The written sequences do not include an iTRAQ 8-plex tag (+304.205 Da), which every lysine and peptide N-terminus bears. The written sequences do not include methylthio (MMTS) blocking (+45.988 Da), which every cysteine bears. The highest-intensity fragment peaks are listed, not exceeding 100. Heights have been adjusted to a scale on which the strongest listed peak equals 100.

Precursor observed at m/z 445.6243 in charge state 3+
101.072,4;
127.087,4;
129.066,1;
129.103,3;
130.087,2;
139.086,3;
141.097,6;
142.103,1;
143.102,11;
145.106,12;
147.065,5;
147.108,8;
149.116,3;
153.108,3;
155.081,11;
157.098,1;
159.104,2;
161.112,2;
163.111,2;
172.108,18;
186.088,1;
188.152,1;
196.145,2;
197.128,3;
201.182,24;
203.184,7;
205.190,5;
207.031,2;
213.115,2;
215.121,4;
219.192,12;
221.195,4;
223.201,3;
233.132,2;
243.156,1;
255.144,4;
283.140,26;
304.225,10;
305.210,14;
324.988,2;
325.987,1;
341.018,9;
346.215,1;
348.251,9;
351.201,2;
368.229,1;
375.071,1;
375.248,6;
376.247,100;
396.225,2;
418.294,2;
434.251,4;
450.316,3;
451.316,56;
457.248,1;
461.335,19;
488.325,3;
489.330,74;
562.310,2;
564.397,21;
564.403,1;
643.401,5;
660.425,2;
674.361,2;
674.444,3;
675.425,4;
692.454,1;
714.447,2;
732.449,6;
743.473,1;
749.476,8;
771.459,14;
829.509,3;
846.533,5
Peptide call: ALPGQLK
Confidence: highly likely, 90%
PTMs: only the fixed ones
Formula: C47[13C]14H107N15[15N]2O15
Error: -2.4 ppm
Bonds covered: 6 of 6
Measured neutral mass: 1333.851 Da
Residues the ladder does not order: none
Ions assigned: y1 = 451.316 | y2 = 564.403 | y3 = 692.454 | y4 = 749.476 | y4^2 = 375.248 | y5 = 846.533 | b1 = 376.247 | b2 = 489.330 | b4 = 643.401 | b5 = 771.459 | y3-H2O = 674.444 | y3-NH3 = 675.425 | y4-NH3 = 732.449 | y5-NH3 = 829.509 | a1 = 348.251 | a2 = 461.335 | internal-PG-CO = 127.087 | internal-PG = 155.081 | internal-GQ = 186.088 | internal-PGQ = 283.140 | Q immonium = 101.072 | intact tag = 305.210

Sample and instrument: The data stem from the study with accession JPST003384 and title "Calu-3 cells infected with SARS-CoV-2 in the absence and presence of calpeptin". Species of origin: Homo sapiens. Sample details: strain: Calu-3; material: cells. Digestion: trypsin. MS/MS acquired on TripleTOF 5600.